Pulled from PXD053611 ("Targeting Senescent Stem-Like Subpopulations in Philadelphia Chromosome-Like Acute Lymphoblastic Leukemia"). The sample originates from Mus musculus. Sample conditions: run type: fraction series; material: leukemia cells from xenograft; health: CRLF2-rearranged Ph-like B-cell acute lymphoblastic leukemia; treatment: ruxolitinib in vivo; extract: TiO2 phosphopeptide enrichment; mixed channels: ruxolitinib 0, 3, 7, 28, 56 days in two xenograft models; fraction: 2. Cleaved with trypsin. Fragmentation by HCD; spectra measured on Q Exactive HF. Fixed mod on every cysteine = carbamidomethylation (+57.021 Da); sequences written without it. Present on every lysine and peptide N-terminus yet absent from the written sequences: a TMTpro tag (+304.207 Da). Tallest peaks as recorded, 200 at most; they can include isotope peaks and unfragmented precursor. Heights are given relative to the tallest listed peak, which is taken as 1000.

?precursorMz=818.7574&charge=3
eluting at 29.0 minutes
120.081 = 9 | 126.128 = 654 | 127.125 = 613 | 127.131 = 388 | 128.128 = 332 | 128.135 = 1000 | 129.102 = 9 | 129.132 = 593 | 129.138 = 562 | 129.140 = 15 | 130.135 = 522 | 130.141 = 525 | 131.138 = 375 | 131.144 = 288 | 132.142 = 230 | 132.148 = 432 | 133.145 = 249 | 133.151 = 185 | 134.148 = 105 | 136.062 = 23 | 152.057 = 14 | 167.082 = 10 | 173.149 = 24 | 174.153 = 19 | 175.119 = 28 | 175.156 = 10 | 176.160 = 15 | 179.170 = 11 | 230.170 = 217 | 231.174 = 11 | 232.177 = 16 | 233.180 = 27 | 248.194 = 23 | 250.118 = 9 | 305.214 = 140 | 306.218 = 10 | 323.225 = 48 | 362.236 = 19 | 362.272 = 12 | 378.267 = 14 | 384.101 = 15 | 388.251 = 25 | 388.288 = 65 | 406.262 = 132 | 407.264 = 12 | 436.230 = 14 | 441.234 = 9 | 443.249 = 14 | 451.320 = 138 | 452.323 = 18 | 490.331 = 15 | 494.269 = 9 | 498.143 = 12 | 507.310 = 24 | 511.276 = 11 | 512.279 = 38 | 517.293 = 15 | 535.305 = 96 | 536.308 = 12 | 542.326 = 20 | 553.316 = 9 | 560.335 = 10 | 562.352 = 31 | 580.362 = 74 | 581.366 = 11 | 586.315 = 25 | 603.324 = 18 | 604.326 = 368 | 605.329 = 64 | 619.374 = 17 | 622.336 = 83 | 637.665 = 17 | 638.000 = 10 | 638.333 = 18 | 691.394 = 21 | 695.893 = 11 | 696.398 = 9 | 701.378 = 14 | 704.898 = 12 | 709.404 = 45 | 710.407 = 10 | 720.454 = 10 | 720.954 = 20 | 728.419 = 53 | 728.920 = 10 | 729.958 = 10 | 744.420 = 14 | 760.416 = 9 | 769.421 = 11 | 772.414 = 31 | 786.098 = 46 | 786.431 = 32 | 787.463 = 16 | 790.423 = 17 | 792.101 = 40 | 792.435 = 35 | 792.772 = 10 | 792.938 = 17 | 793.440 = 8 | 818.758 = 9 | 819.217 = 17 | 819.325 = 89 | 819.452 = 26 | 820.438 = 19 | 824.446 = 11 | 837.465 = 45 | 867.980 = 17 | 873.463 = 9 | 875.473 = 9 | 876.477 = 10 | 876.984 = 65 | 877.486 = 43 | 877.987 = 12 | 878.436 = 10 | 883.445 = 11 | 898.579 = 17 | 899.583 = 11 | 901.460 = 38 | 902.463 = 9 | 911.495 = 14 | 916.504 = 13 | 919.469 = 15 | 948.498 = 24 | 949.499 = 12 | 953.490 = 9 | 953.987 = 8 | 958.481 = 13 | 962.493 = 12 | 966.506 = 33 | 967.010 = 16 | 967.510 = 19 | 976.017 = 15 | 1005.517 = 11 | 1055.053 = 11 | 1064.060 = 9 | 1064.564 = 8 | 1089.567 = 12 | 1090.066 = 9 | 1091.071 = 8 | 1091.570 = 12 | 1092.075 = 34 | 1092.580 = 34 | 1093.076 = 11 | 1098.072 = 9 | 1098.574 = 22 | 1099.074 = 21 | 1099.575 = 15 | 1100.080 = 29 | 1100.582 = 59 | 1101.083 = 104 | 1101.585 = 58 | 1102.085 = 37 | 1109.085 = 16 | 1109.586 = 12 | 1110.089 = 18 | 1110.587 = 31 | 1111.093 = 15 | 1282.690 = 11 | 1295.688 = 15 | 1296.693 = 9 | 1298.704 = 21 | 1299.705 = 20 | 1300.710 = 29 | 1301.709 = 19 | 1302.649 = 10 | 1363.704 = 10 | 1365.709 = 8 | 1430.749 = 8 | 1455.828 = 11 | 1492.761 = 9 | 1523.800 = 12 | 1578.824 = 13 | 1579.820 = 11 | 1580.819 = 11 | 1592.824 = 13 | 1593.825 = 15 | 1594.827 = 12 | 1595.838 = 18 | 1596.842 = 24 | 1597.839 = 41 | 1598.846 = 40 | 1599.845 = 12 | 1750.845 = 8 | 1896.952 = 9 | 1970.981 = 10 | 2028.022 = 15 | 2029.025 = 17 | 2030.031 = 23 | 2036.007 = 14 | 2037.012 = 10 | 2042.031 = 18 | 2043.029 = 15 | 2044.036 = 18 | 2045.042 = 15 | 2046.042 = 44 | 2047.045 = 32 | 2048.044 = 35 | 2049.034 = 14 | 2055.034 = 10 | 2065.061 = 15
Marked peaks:
- reporter, 126.128
- reporter, 127.125
- reporter, 127.131
- reporter, 128.128
- reporter, 128.135
- reporter, 129.132
- reporter, 129.138
- reporter, 129.140
- reporter, 130.135
- reporter, 130.141
- reporter, 131.138
- reporter, 131.144
- reporter, 132.142
- reporter, 132.148
- reporter, 133.145
- reporter, 133.151
- reporter, 134.148
- whole tag, 305.214
- whole tag 13C, 306.218
- a1, 378.267
- b1, 406.262
- b1 13C, 407.264
- y1, 451.320
- y1 13C, 452.323
- internal GK, 490.331
- a2, 507.310
- b2-H2O, 517.293
- b2, 535.305
- b2 13C, 536.308
- y2-H2O, 562.352
- y2, 580.362
- y2 13C, 581.366
- b3-H3PO4, 604.326
- b3-H3PO4 13C, 605.329
- internal EGK, 619.374
- y3-H2O, 691.394
- b8-H3PO4^2, 695.893
- b8-H3PO4^2 13C, 696.398
- b4-H3PO4, 701.378
- y3, 709.404
- y3 13C, 710.407
- y7^2, 728.419
- y7^2 13C, 728.920
- b9-H3PO4^2, 760.416
- b5-H3PO4, 772.414
- p-H3PO4^3, 786.098
- p-H3PO4^3 13C, 786.431
- internal PAEGK, 787.463
- p^3, 818.758
- y4-H2O, 819.452
- y4-NH3, 820.438
- b10-H3PO4^2, 824.446
- y4, 837.465
- y10-H2O^2, 867.980
- y10^2, 876.984
- y10^2 13C, 877.486
- y10^2 13C2, 877.987
- b6-H3PO4, 901.460
- b6-H3PO4 13C, 902.463
- y11-H3PO4^2, 911.495
- internal PAEGKE, 916.504
- y5-H2O, 948.498
- y5-H2O 13C, 949.499
- b12-H3PO4^2, 953.490
- b12-H3PO4^2 13C, 953.987
- b7-H3PO4, 958.481
- y5, 966.506
- y5 13C, 967.510
- y12-H3PO4^2, 976.017
- y7, 1455.828
Proposed peptide: TES[Phospho]PAEGKEQEEK (confidence 0.99)
Elemental formula: C83[13C]21H172N19[15N]6O39P | Monoisotopic mass: 2453.2509 Da | Error: -0.2 ppm | Explained intensity: 77% | Backbone bonds with an ion: 9 of 12 | Precursor neutral mass: 2453.250 Da | Stretches of unproven order: P4-E6, G7-K8